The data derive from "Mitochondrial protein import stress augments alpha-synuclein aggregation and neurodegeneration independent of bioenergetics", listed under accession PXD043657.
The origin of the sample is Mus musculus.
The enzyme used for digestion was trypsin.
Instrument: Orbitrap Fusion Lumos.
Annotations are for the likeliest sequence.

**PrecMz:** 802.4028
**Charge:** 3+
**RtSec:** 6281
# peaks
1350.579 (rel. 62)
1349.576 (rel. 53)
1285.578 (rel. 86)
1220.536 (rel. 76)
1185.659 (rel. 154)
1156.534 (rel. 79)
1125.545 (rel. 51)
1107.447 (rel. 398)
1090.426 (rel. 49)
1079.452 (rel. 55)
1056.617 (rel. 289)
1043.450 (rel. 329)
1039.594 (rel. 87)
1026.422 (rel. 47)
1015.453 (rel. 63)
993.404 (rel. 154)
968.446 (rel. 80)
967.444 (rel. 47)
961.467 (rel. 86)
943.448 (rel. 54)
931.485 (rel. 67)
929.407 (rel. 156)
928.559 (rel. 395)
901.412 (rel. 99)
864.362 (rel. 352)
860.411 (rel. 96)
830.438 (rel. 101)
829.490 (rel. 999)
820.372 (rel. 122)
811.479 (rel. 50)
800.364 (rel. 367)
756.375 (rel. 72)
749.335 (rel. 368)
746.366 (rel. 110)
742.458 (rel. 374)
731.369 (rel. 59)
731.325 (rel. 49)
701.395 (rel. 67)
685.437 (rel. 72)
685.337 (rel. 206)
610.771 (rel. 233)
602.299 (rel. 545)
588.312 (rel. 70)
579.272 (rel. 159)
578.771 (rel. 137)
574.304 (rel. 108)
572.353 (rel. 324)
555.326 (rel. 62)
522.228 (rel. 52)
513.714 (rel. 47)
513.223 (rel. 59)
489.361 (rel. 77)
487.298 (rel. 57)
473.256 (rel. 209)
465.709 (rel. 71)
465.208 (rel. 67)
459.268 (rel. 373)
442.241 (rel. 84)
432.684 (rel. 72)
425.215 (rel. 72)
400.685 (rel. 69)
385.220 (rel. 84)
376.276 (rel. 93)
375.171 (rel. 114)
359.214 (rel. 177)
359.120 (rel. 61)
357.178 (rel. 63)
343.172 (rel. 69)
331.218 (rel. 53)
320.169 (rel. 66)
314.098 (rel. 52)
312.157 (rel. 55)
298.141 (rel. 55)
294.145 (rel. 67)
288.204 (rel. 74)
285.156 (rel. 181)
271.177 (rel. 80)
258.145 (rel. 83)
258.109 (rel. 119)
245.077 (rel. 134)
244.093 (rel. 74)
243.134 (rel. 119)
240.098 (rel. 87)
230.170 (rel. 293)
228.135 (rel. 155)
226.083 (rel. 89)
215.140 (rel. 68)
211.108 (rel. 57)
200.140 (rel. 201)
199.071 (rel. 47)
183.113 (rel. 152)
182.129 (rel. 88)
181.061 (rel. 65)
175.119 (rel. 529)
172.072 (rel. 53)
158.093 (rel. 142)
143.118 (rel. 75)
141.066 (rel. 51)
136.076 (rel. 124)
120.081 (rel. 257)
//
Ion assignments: 158.093 -> y1-NH3, 172.072 -> internal GN, 175.119 -> y1, 200.140 -> internal NL-CO, 215.140 -> internal LE-CO, 226.083 -> internal NE-H2O, 228.135 -> internal NL, 230.170 -> whole tag, 240.098 -> internal EQ-H2O, 243.134 -> internal LE, 244.093 -> internal NE, 245.077 -> internal DE, 258.109 -> internal EQ, 258.145 -> internal SGI, 271.177 -> y2-NH3, 285.156 -> internal IGN, 288.204 -> y2, 331.218 -> a1, 357.178 -> internal ENL, 359.120 -> internal DEN, 359.214 -> b1, 385.220 -> y3-NH3, 442.241 -> y4-NH3, 459.268 -> y4, 473.256 -> b2, 555.326 -> y5-NH3, 572.353 -> y5, 574.304 -> a3, 602.299 -> b3, 685.337 -> b4-CH4SO, 685.437 -> y6, 731.325 -> b4-H2O, 742.458 -> y7, 749.335 -> b4, 800.364 -> b5-CH4SO, 811.479 -> y8-H2O, 829.490 -> y8, 864.362 -> b5, 928.559 -> y9, 929.407 -> b6-CH4SO, 993.404 -> b6, 1039.594 -> y10-NH3, 1043.450 -> b7-CH4SO, 1056.617 -> y10, 1079.452 -> a7, 1090.426 -> b7-NH3, 1107.447 -> b7, 1156.534 -> b8-CH4SO, 1185.659 -> y11, 1220.536 -> b8, 1285.578 -> b9-CH4SO, 1349.576 -> b9, 1350.579 -> b9 13C
ID: (tmt)-ENEM(ox)DENLEQVSGIIGNLR
Confidence: 0.99
Modified residues: a TMT 6/10/11-plex tag on the N-terminus and oxidation on M4
Chemical formula: C96[13C]4H166N27[15N]O38S
Mass error: +5.1 ppm
Matched intensity: 71%
Cleavages seen: 17 of 18
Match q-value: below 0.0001
Taxon: Mus musculus
Order not fixed by the main ion series: G16-N17
Looks chimeric with: (tmt)-EM(ox)QDAFQNAYMELGGLGER (3+, m/z 802.04): 588.312 -> y6, 701.395 -> y7, 820.372 -> b5, 830.438 -> y8, 967.444 -> b6